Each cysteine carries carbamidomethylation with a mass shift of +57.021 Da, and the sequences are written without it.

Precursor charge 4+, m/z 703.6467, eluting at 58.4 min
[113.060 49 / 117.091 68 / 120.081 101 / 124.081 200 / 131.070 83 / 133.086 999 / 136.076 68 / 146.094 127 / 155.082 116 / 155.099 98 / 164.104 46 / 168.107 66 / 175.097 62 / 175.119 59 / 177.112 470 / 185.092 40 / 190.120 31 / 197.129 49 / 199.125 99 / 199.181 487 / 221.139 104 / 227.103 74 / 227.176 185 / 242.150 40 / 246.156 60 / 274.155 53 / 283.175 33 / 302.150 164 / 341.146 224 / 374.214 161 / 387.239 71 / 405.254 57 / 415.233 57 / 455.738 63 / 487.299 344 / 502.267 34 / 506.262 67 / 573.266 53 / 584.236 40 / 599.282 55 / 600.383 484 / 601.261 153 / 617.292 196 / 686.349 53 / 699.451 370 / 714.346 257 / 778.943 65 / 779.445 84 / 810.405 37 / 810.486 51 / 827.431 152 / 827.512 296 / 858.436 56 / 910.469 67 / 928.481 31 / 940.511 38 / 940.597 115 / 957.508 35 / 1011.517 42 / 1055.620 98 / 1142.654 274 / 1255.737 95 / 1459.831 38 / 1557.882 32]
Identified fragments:
- y1, 175.119
- y2, 246.156
- y3, 374.214
- y4, 487.299
- y5, 600.383
- y6, 699.451
- y7, 827.512
- y8, 940.597
- y9, 1055.620
- y10, 1142.654
- y11, 1255.737
- y13, 1459.831
- y14++, 778.943
- b2, 227.176
- b7, 827.431
- b8, 940.511
- y7-NH3, 810.486
- b7-NH3, 810.405
- a2, 199.181
- int PG, 155.082
- int PE, 227.103
- int IQ, 242.150
- int PGF, 302.150
- int PEN, 341.146
- int PGFL, 415.233
- int PGFLS, 502.267
- int PENPY, 601.261
- int PGFLSD, 617.292
- int PENPYI, 714.346
- F immonium, 120.081
- Y immonium, 136.076
- y14++ isotope, 779.445
Peptide call: IIPENPYILTTPGFLSDIQVIIQAR
Certainty: 0.99
PTMs: none
Chemical formula: C131H211N31O37
Theoretical neutral mass: 2810.5582 Da
Precursor error: -0.2 ppm
Intensity explained: 59%
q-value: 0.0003
Measured neutral mass: 2810.558 Da
Residues the ladder does not order: P3-Y7, L9-T11, G13-F14

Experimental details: The digest was prepared with trypsin. Spectra from Q Exactive.